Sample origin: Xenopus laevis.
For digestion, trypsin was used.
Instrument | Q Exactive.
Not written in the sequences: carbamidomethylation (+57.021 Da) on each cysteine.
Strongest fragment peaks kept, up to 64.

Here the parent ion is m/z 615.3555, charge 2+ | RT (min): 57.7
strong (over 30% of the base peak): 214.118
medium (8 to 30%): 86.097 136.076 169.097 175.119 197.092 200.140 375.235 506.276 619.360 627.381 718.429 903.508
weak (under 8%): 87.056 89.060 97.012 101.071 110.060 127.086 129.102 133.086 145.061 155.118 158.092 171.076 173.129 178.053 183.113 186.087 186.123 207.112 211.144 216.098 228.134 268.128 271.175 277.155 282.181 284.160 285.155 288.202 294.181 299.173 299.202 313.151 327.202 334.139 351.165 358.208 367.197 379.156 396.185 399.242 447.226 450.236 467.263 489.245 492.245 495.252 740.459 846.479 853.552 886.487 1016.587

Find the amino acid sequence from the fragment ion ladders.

Precursor m/z = 615.3555, charge = 2+, neutral mass = 1228.696 Da.

The y ladder begins at 19.018 (water plus a proton) and is read from the C-terminus:
y1 175.119: +156.101 = R
y2 288.202: +113.083 = L/I
y3 375.235: +87.033 = S
y4 506.276: +131.041 = M
y5 619.360: +113.084 = L/I
y6 718.429: +99.069 = V
y7 846.479: +128.050 = Q
y8 903.508: +57.029 = G
y9 1016.587: +113.079 = L/I
What remains between the final y ion and the whole peptide (MH+)? 213.12 = perhaps G + R, or N + V (order unknown)

Starting from a proton (1.007), the b series reads from the N-terminus:
b2 214.118: +213.111 = perhaps G + R, or N + V (order unknown)
b3 327.202: +113.084 = L/I

The steps fix <gap 213.111>LGQVLMSLR, where a mass stands for residues that they leave open. I and L are not distinguished.

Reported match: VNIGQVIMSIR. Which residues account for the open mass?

213.111 Da is VN, whose residues add up to 213.111.
Whole peptide: calculated 1228.696 Da, measured 1228.696.

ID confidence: very high
Ions assigned:
- b2, 214.118
- imm. L/I, 86.097
- y5, 619.360
- b2-NH3, 197.092
- y8, 903.508
- y1, 175.119
- NI-CO internal, 200.140
- y4, 506.276
- y6, 718.429
- y3, 375.235
- GQ internal, 186.087
- NIG internal, 285.155
- imm. Q, 101.071
- a2, 186.123
- NI internal, 228.134
- IGQ internal, 299.173
- y7, 846.479
- y9, 1016.587
- b3, 327.202
- b4-NH3, 367.197
- y1-NH3, 158.092
- y8-NH3, 886.487
- y2-NH3, 271.175
- y3-NH3, 358.208
- imm. N, 87.056
- y4-NH3, 489.245
- y2, 288.202
- b5-NH3, 495.252